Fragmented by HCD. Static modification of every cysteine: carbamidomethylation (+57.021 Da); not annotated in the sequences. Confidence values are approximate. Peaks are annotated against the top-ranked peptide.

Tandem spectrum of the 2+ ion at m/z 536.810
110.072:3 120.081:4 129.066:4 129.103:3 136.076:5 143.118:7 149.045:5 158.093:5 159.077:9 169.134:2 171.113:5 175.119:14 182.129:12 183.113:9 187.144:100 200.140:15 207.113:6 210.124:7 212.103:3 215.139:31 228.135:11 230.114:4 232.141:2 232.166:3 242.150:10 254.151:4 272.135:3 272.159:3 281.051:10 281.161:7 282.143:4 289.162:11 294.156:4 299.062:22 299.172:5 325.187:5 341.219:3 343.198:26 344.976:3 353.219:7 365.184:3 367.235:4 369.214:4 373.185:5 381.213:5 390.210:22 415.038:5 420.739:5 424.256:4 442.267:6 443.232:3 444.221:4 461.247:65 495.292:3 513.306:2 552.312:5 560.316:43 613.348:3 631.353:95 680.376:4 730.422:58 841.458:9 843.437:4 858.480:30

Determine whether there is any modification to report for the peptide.
No, none to report.

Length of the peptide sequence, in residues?
Its length is 11 residues.

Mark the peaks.
  143.118 internal VA-CO
  158.093 y1-NH3
  159.077 internal TG
  171.113 internal VA
  175.119 y1
  187.144 a2
  200.140 internal QV-CO
  212.103 internal ATG-H2O
  215.139 b2
  228.135 internal QV
  230.114 internal ATG
  232.141 y2
  242.150 internal LQ
  254.151 internal VAT-H2O
  272.135 y3-NH3
  272.159 internal VAT
  289.162 y3
  299.172 internal QVA
  325.187 b3-H2O
  341.219 internal LQV
  343.198 b3
  373.185 y4-NH3
  390.210 y4
  420.739 y9-H2O++
  424.256 b4-H2O
  442.267 b4
  443.232 y5-H2O
  444.221 y5-NH3
  461.247 y5
  495.292 b5-H2O
  513.306 b5
  560.316 y6
  613.348 y7-H2O
  631.353 y7
  730.422 y8
  841.458 y9-NH3
  858.480 y9

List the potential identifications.
TLQVAVATGGR
Confidence: 99%

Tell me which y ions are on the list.
y1, y2, y3, y4, y5, y6, y7, y8 and y9.

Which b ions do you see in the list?
b2, b3, b4 and b5.